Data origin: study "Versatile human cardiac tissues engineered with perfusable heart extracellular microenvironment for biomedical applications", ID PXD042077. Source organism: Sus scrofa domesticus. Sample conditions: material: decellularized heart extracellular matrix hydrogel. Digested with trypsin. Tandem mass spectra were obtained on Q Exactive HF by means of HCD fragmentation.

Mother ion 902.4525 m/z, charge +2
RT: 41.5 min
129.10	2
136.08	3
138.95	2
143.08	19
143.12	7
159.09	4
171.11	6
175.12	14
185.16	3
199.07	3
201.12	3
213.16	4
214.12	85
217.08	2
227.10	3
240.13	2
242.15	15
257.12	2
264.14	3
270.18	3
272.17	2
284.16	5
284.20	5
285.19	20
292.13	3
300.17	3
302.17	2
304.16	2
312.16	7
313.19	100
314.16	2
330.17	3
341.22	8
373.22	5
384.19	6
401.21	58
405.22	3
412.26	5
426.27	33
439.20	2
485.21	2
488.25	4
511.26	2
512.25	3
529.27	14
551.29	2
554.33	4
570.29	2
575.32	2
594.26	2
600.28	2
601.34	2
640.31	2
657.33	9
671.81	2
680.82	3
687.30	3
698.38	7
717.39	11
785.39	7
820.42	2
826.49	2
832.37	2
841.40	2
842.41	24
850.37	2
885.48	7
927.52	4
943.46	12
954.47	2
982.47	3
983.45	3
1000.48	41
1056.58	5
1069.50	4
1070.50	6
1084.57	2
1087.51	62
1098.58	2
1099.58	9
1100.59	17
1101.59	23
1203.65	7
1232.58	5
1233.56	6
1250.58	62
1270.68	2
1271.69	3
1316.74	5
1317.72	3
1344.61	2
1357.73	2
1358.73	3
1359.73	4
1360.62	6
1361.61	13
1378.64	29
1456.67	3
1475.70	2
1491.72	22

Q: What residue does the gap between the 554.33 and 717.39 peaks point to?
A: gap=163.06; residue=tyrosine (Y); residue mass=163.06

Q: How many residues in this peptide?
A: 16 amino acid residues.

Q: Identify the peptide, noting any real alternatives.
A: (carb)-VAVLQYSGTGQQQPER
P(correct): 0.90

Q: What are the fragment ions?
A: immonium Y = 136.08; b1+ = 143.08; internal AV-CO = 143.12; internal AV = 171.11; y1+ = 175.12; internal VL-CO = 185.16; internal VL = 213.16; b2+ = 214.12; internal PE = 227.10; internal LQ = 242.15; internal QQ = 257.12; internal QY-CO = 264.14; internal AVL = 284.20; a3+ = 285.19; internal QY = 292.13; y2+ = 304.16; b3+ = 313.19; internal VLQ = 341.22; y3-NH3+ = 384.19; y3+ = 401.21; internal AVLQ = 412.26; b4+ = 426.27; y4-H2O+ = 511.26; y4-NH3+ = 512.25; y4+ = 529.27; b5+ = 554.33; y5-NH3+ = 640.31; y5+ = 657.33; y12-H2O++ = 680.82; b6+ = 717.39; y6+ = 785.39; y7+ = 842.41; y8+ = 943.46; y9-H2O+ = 982.47; y9-NH3+ = 983.45; y9+ = 1000.48; y10-H2O+ = 1069.50; y10+ = 1087.51; y11-NH3+ = 1233.56; y11+ = 1250.58; y12-H2O+ = 1360.62; y12-NH3+ = 1361.61; y12+ = 1378.64; y13+ = 1491.72